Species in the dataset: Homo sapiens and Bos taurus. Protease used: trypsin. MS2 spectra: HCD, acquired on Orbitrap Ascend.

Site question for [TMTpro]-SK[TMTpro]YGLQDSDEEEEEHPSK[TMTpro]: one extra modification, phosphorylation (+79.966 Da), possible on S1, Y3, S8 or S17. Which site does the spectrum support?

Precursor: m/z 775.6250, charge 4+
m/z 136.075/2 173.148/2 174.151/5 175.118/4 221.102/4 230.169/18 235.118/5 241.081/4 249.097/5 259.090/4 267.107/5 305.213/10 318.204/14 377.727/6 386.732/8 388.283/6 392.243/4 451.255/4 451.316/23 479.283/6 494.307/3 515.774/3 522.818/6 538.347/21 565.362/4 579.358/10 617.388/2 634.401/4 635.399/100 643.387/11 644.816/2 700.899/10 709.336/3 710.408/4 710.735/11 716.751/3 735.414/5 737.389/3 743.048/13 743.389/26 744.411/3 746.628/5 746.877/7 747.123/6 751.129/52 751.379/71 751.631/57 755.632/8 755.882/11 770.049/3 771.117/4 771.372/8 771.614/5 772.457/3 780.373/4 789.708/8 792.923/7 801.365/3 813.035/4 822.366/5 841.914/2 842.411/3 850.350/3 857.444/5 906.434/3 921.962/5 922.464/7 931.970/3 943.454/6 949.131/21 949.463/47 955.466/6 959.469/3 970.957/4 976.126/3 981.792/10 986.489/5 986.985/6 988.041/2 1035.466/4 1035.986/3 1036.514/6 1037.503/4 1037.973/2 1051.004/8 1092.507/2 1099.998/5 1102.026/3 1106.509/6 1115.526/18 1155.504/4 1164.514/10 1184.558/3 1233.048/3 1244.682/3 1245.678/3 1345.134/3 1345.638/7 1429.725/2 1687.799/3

S8 is the modified position, so the peptide reads [TMTpro]-SK[TMTpro]YGLQDS[Phospho]DEEEEEHPSK[TMTpro]. Compatible with b5^2 at 579.358, b6^2 at 643.387 and b7^2 at 700.899: S8. Not compatible: Y3. For b5^2 at 579.358, b6^2 at 643.387 and b7^2 at 700.899, S8 gives a match and placement on S1 gives none. S8 accounts for y3^2 at 318.204, y2 at 538.347 and y3 at 635.399, which S17 cannot do.

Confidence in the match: confident
Ions assigned: 136.075 -> imm Y, 235.118 -> int(HP), 241.081 -> int(EE-H2O), 249.097 -> int(EH-H2O), 259.090 -> int(EE), 267.107 -> int(EH), 305.213 -> tag ion, 318.204 -> y3^2, 377.727 -> y4-H2O^2, 386.732 -> y4^2, 392.243 -> b1, 451.255 -> y5^2, 451.316 -> y1, 494.307 -> b3^2, 515.774 -> y6^2, 522.818 -> b4^2, 538.347 -> y2, 579.358 -> b5^2, 617.388 -> y3-H2O, 635.399 -> y3, 643.387 -> b6^2, 644.816 -> y8^2, 700.899 -> b7^2, 709.336 -> y9^2, 735.414 -> b8-H3PO4^2, 751.129 -> precursor-H3PO4^4, 751.379 -> precursor-H3PO4^4 13C, 751.631 -> precursor-H3PO4^4 13C2, 771.117 -> precursor-H2O^4, 771.372 -> precursor-NH3^4, 772.457 -> y4, 792.923 -> b9-H3PO4^2, 801.365 -> y11-H3PO4^2, 822.366 -> b15^3, 841.914 -> b9^2, 842.411 -> b9^2 13C, 850.350 -> y11^2, 857.444 -> b10-H3PO4^2, 906.434 -> b10^2, 921.962 -> b11-H3PO4^2, 922.464 -> b11-H3PO4^2 13C, 970.957 -> b11^2, 986.489 -> b12-H3PO4^2, 986.985 -> b12-H3PO4^2 13C, 1035.466 -> b12^2, 1051.004 -> b13-H3PO4^2, 1099.998 -> b13^2, 1115.526 -> b14-H3PO4^2, 1155.504 -> b14-H2O^2, 1164.514 -> b14^2, 1233.048 -> b15^2